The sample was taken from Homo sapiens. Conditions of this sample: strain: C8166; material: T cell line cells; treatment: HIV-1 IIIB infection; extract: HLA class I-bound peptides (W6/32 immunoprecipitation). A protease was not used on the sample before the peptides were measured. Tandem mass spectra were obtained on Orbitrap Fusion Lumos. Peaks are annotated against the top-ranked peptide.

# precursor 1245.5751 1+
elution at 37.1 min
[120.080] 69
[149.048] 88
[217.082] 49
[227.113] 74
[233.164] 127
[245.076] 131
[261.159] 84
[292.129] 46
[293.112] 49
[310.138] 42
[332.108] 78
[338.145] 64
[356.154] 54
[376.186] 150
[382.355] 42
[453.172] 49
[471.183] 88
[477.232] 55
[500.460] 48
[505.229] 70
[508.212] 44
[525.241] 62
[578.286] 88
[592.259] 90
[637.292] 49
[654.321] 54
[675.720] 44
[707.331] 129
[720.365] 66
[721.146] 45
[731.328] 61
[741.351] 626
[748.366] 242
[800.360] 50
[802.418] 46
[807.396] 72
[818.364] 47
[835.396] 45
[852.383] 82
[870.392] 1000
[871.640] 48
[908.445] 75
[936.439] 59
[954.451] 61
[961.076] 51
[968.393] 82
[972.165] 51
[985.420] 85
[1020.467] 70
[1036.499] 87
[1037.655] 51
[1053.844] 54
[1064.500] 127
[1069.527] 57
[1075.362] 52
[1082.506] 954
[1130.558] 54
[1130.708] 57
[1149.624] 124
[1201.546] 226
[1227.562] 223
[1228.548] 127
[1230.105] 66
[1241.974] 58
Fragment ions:
310.138 y2
654.321 y5
741.351 y6
870.392 y7
985.420 y8
261.159 b2
376.186 b3
505.229 b4
592.259 b5
748.366 b6
835.396 b7
936.439 b8
1064.500 b9
292.129 y2-H2O
637.292 y5-NH3
852.383 y7-H2O
968.393 y8-NH3
731.328 b6-NH3
818.364 b7-NH3
233.164 a2
477.232 a4
720.365 a6
807.396 a7
908.445 a8
1036.499 a9
1227.562 precursor-H2O
1228.548 precursor-NH3
217.082 internal ES
245.076 internal DE
332.108 internal DES
120.080 Imm-F
Call: FLDESRSTQY
Chance of being right: 0.99
Elemental formula: C54H80N14O20
Calculated monoisotopic mass: 1244.5673 Da
Precursor mass error: +0.4 ppm
Explained intensity: 58%
Protein match: RuvB-like 2 (RUVBL2, Q9Y230)
Position in protein: 433-442
Organism: Homo sapiens
Neutral mass: 1244.568 Da
Stretches of unproven order: F1-L2